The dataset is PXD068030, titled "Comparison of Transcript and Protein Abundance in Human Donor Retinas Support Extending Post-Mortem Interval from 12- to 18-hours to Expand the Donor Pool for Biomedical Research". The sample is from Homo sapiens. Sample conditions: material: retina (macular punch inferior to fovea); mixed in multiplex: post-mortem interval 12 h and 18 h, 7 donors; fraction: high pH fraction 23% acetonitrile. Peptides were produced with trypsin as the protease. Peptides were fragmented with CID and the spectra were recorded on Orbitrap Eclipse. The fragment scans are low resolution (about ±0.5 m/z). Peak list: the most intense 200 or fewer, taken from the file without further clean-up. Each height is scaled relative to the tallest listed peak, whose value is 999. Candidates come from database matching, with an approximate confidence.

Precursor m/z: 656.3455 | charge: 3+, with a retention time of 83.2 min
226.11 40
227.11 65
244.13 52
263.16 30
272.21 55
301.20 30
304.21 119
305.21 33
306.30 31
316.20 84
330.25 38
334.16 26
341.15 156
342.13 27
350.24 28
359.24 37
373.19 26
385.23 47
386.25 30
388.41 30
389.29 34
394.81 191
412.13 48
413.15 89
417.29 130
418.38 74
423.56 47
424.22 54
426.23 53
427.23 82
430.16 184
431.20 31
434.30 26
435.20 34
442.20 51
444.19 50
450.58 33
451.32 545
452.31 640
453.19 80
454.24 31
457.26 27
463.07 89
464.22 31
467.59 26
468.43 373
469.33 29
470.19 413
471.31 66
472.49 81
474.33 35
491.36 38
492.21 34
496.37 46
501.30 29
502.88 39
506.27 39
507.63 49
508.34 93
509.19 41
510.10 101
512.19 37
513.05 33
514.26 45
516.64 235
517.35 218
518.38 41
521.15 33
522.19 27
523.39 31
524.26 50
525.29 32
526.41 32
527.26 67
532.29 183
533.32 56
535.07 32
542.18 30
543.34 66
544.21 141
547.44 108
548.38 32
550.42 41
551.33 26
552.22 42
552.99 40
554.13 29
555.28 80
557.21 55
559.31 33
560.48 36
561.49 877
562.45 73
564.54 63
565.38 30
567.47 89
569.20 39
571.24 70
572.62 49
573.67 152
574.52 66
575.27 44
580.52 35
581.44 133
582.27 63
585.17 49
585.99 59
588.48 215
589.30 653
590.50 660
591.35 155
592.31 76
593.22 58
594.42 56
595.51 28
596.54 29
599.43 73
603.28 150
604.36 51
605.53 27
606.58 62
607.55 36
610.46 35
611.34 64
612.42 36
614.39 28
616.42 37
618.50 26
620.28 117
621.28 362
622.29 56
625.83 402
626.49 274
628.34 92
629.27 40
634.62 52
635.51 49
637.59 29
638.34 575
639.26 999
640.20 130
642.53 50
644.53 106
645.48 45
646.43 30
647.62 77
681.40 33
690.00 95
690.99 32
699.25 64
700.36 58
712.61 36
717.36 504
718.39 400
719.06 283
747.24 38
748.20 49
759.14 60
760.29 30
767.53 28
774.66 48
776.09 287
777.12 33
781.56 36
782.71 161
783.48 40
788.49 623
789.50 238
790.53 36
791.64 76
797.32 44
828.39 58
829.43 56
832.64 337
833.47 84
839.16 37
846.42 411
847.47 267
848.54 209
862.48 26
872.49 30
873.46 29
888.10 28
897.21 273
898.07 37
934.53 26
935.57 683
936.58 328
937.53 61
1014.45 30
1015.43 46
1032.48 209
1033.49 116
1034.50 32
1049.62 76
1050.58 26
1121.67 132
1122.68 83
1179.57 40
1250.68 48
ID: (tmtpro)-LVAAEFWEQGDLER (almost certain, 99%)
Modified residues: a TMTpro tag on the N-terminus | Chemical formula: C83[13C]7H136N20[15N]2O27 | Monoisotopic mass: 1966.0121 Da | Precursor mass error: +1.3 ppm | Share of listed intensity explained: 40% | Backbone bonds with an ion: 11 of 13 | Peptide ends: one end was not made by the enzyme
Fragment ions: 304.21 -> y2 | 417.29 -> y3 | 468.43 -> b6^2 | 516.64 -> y8^2 | 517.35 -> b2 | 518.38 -> b2 iso1 | 532.29 -> y4 | 533.32 -> y4 iso1 | 561.49 -> b7^2 | 581.44 -> y9-18^2 | 588.48 -> b3 | 589.30 -> y5 | 590.50 -> y9^2 | 625.83 -> b8^2 | 690.00 -> b9^2 | 717.36 -> y6 | 776.09 -> b11^2 | 788.49 -> b5 | 789.50 -> b5 iso1 | 832.64 -> b12^2 | 846.42 -> y7 | 847.47 -> y7 iso1 | 897.21 -> b13^2 | 935.57 -> b6 | 936.58 -> b6 iso1 | 1032.48 -> y8 | 1033.49 -> y8 iso1 | 1121.67 -> b7 | 1122.68 -> b7 iso1 | 1179.57 -> y9 | 1250.68 -> b8